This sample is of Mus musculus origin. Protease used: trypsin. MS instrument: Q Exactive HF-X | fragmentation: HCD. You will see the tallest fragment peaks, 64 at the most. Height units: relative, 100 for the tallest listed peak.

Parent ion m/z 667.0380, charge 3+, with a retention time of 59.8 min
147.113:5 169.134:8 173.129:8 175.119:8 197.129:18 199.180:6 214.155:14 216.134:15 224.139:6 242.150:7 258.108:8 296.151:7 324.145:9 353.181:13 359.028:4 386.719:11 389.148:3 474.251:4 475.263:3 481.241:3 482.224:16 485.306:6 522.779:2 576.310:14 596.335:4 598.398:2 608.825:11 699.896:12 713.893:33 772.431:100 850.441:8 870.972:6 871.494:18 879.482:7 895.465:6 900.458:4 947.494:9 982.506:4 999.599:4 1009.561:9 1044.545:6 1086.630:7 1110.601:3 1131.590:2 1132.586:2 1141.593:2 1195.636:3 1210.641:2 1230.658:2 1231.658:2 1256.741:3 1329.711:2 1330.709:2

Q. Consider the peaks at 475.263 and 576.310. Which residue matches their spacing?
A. Observed difference: 101.047. Matching residue: threonine (T). Residue mass: 101.048.

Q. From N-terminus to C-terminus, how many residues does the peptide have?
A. The peptide has 18 residues.

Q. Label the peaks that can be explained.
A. 175.119 [y1+]; 475.263 [y4+]; 576.310 [y5+]; 772.431 [y7+]; 386.719 [y7++]; 871.494 [y8+]; 999.599 [y9+]; 1086.630 [y10+]; 1256.741 [y12+]; 879.482 [y16++]; 242.150 [b2+]; 870.972 [y16-NH3++]; 224.139 [b2-H2O+]; 353.181 [b3-NH3+]; 481.241 [b4-H2O+]; 482.224 [b4-NH3+]; 895.465 [b8-H2O+]; 982.506 [b9-H2O+]; 1110.601 [b10-H2O+]; 1210.641 [b11-NH3+]; 214.155 [a2+]; 169.134 [internal VP-CO]; 197.129 [internal VP]; 216.134 [internal SK]; 258.108 [internal QE]; 389.148 [internal QEM]

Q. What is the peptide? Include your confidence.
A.
  QLQEMLGLSKVPVTQATR	99%

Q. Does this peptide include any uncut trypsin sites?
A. Missed after K10; count 1.

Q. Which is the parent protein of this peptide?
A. Protein transport protein Sec23A (Sec23a, Q01405), residues 199 to 216.